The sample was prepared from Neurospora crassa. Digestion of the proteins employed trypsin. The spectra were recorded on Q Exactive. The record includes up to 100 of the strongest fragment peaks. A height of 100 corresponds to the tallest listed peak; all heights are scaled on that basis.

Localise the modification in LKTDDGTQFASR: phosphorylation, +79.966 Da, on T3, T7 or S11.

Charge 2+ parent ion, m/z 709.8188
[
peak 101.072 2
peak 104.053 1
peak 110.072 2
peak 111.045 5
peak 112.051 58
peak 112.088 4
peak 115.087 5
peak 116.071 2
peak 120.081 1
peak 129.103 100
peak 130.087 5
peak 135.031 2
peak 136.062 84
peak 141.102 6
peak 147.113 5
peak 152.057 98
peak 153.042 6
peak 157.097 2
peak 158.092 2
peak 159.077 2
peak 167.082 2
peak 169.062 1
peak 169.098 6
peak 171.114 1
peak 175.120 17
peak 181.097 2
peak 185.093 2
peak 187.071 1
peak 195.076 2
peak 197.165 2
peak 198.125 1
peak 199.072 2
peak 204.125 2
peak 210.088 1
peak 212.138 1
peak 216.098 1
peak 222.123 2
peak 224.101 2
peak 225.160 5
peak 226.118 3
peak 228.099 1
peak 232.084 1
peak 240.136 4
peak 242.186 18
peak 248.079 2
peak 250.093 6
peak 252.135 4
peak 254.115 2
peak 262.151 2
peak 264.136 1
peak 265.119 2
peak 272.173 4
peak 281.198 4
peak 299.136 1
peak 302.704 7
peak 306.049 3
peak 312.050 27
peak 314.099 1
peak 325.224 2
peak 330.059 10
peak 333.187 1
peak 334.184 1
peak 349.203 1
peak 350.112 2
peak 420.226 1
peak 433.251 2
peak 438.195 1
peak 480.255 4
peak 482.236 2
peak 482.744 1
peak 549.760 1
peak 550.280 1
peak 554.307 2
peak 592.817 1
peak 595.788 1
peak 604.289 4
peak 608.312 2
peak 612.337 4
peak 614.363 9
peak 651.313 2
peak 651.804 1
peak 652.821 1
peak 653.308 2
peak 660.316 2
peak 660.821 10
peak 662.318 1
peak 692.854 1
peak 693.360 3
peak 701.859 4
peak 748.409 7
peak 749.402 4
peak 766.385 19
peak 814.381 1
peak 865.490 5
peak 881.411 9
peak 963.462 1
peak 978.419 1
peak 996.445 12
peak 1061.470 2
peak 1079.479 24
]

Evidence: y7 at 766.385, y8 at 881.411 and y9 at 996.445. Fits T3. Does not fit T7. The site that agrees with y7 at 766.385, y8 at 881.411 and y9 at 996.445 is T3 and not S11. Site assignment: T3 (LKT[Phospho]DDGTQFASR).

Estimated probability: 0.99
Assignments: 101.072 -> immonium Q, 112.088 -> immonium R-NH3, 120.081 -> immonium F, 158.092 -> y1-NH3, 175.120 -> y1, 225.160 -> b2-NH3, 242.186 -> b2, 262.151 -> y2, 325.224 -> b3-H3PO4, 333.187 -> y3, 480.255 -> y4, 604.289 -> y11-H3PO4^2+, 608.312 -> y5, 660.821 -> precursor-H3PO4^2+, 766.385 -> y7, 881.411 -> y8, 978.419 -> y9-H2O, 996.445 -> y9, 1079.479 -> y10-H3PO4